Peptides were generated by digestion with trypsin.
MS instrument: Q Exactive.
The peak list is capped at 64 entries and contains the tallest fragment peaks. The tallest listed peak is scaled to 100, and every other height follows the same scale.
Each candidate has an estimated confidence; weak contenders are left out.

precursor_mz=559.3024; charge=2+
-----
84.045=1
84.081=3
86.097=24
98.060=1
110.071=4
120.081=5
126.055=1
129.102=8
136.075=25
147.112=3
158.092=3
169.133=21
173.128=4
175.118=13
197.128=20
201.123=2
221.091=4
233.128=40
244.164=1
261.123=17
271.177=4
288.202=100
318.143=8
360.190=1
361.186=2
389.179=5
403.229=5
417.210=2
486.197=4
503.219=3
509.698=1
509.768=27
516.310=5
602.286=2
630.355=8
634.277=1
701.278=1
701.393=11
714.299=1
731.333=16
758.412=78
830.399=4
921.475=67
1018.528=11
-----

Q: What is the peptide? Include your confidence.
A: VPYGANIDIR
Estimated confidence: confident, 99%

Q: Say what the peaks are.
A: 175.118 is y1, 288.202 is y2, 403.229 is y3, 516.310 is y4, 630.355 is y5, 701.393 is y6, 758.412 is y7, 921.475 is y8, 1018.528 is y9, 509.768 is y9^2, 197.128 is b2, 360.190 is b3, 417.210 is b4, 602.286 is b6, 830.399 is b8, 158.092 is y1-17, 271.177 is y2-17, 169.133 is a2, 221.091 is int. YG, 233.128 is int. PY-28, 261.123 is int. PY, 318.143 is int. PYG, 389.179 is int. PYGA, 86.097 is Imm-L/I, 136.075 is Imm-Y

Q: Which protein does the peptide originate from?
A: GPN-loop GTPase 1 (NPA3, P47122), residues 46 to 55.

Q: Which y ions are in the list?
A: y1, y2, y3, y4, y5, y6, y7, y8 and y9.